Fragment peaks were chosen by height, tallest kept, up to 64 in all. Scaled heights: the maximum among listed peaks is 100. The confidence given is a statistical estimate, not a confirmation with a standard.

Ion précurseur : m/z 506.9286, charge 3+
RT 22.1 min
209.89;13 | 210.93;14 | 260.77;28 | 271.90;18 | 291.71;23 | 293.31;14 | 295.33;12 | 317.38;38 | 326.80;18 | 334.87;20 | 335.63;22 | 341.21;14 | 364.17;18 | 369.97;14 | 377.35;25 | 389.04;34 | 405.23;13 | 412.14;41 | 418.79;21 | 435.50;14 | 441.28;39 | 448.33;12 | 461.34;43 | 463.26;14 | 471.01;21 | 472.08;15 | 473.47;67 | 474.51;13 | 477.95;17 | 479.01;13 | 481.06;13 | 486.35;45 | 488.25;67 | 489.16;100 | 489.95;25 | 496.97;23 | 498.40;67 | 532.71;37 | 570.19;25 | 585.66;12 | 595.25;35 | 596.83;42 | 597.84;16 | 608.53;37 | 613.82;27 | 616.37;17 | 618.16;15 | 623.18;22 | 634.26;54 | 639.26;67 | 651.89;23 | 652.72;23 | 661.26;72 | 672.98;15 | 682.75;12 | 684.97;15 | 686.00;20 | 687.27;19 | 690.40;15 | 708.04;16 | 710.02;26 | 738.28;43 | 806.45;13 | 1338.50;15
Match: TPQAVHFPDHLEK
Reliability: 95%
Modified residues: none
Organism: Akkermansia muciniphila
Observed mass: 1517.764 Da
Order not fixed by the main ion series: A4-H6, P8-H10, L11-E12
Explained peaks: b6(2+) at 317.38, y6(2+) at 369.97, y3 at 389.04, y11(3+) at 441.28, y12(3+) at 473.47, b9-H2O(2+) at 488.25, y10(2+) at 596.83, y5-H2O at 623.18, b6 at 634.26, y11-H2O(2+) at 651.89, y11(2+) at 661.26, b12(2+) at 687.27, y6 at 738.28

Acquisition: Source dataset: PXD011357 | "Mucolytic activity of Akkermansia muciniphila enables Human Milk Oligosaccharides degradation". In terms of species, the sample is from Akkermansia muciniphila ATCC BAA-835. Sample conditions: strain: Muc T (ATCC BAA-835); material: cells; genotype: wild type; medium: basal medium with 0.5% purified mucin; time: 15 h. Cleaved with trypsin. Acquired on LTQ Orbitrap with CID. MS2 resolution: low (0.5 m/z tolerance).